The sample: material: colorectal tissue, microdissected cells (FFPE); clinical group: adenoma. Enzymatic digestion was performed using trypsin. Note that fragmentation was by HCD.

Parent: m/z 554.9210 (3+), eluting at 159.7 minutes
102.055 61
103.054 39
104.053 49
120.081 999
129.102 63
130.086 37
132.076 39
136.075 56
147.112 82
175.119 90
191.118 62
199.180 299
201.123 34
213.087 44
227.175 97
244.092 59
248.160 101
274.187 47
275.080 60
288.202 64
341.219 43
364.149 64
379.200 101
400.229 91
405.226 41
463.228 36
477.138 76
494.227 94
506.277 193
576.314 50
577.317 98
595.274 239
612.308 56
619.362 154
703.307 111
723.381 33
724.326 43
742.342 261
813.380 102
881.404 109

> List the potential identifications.
LLNC[Carbamidomethyl]SDFAFTDMTK
Estimated confidence: 0.99

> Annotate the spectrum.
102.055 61 none
103.054 39 none
104.053 49 Imm-M
120.081 999 Imm-F
129.102 63 y1-H2O
130.086 37 y1-NH3
132.076 39 none
136.075 56 none
147.112 82 y1
175.119 90 none
191.118 62 none
199.180 299 a2
201.123 34 none
213.087 44 none
227.175 97 b2
244.092 59 none
248.160 101 y2
274.187 47 none
275.080 60 internal NC[Carbamidomethyl]
288.202 64 none
341.219 43 b3
364.149 64 internal FTD
379.200 101 y3
400.229 91 none
405.226 41 none
463.228 36 none
477.138 76 internal NC[Carbamidomethyl]SD
494.227 94 y4
506.277 193 none
576.314 50 none
577.317 98 none
595.274 239 y5
612.308 56 none
619.362 154 none
703.307 111 b6
723.381 33 none
724.326 43 y6-H2O
742.342 261 y6
813.380 102 y7
881.404 109 none
Likely co-fragmented peptide: AGDMENAENILTVMR, charge 3, m/z 555.26; its peaks: y1 175.119, b3 244.092, y3 405.226, y4 506.277, y5 619.362